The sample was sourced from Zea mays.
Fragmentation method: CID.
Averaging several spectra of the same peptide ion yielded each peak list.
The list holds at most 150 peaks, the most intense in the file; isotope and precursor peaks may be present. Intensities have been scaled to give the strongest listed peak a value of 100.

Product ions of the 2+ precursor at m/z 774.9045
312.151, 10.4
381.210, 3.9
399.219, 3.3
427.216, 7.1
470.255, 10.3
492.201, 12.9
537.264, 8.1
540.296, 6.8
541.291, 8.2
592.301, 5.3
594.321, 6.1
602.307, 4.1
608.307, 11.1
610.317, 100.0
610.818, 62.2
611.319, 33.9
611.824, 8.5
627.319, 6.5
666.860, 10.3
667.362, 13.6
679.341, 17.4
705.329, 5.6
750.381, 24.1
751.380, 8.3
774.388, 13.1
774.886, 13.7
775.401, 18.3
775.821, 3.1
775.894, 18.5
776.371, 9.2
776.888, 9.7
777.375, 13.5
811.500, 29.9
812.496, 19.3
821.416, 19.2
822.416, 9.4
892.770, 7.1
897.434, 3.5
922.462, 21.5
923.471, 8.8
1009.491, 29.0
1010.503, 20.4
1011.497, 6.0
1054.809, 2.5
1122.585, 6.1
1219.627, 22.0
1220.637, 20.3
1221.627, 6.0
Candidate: N[+0.9840]TIPLSTAAAANFTR
Conf.: 99%
Other possibilities: none in contention
Chemical formula: C67H109N19O23; Theoretical neutral mass: 1547.7944 Da
Marked peaks: 312.151 = b3-H2O | 399.219 = a4 | 427.216 = b4 | 470.255 = internal-PLSTA | 537.264 = y4 | 540.296 = b5 | 541.291 = internal-PLSTAA | 608.307 = y5 | 610.317 = y12²⁺ | 610.818 = y12²⁺ iso1 | 611.319 = y12²⁺ iso2 | 611.824 = y12²⁺ iso3 | 627.319 = b6 | 666.860 = y13²⁺ | 667.362 = y13²⁺ iso1 | 679.341 = y6 | 750.381 = y7 | 751.380 = y7 iso1 | 774.886 = precursor²⁺ | 775.401 = precursor²⁺ iso1 | 775.894 = precursor²⁺ iso2 | 821.416 = y8 | 822.416 = y8 iso1 | 922.462 = y9 | 923.471 = y9 iso1 | 1009.491 = y10 | 1010.503 = y10 iso1 | 1011.497 = y10 iso2 | 1122.585 = y11 | 1219.627 = y12 | 1220.637 = y12 iso1 | 1221.627 = y12 iso2